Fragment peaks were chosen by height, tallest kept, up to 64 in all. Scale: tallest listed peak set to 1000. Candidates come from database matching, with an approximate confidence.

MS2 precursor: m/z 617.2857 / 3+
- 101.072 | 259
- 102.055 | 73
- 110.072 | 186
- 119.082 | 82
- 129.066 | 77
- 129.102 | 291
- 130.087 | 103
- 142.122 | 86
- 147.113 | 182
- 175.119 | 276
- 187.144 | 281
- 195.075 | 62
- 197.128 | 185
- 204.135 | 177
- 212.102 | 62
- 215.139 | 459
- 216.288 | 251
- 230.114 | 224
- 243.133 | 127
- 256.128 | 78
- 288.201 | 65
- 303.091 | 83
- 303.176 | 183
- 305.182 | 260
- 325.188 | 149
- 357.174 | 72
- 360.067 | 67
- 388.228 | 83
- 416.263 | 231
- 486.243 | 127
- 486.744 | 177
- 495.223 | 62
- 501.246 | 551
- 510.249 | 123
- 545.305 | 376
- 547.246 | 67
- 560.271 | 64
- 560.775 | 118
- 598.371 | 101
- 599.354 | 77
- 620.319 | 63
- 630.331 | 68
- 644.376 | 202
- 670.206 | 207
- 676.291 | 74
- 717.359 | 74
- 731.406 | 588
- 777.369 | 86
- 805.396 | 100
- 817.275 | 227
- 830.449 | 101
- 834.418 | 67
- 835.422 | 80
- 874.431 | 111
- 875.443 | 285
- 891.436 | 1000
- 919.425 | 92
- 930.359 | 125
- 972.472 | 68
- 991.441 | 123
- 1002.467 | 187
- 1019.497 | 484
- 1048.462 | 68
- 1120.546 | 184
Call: IEESETIEDSSNQAAAR (confidence 0.90)
Elemental formula: C73H120N22O34
Theoretical neutral mass: 1848.8337 Da
Mass error: +0.8 ppm
Cleavages seen: 7 of 16
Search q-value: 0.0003
Protein's organism: Homo sapiens
Observed mass: 1848.835 Da
Annotation:
- 175.119: y1+ +R
- 388.228: y4+ +AAA
- 630.331: y6+ +NQ
- 717.359: y7+ +S
- 919.425: y9+ +DS
- 1048.462: y10+ +E
- 243.133: b2+ +IE
- 215.139: a2+
- 101.072: immonium Q
- 102.055: immonium E

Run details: The biological material was derived from Homo sapiens. Experimental condition: material: brain tissue; clinical group: idiopathic Parkinson's disease. The enzyme used for digestion was trypsin. Instrument used: Q Exactive HF. Fragmentation used: HCD.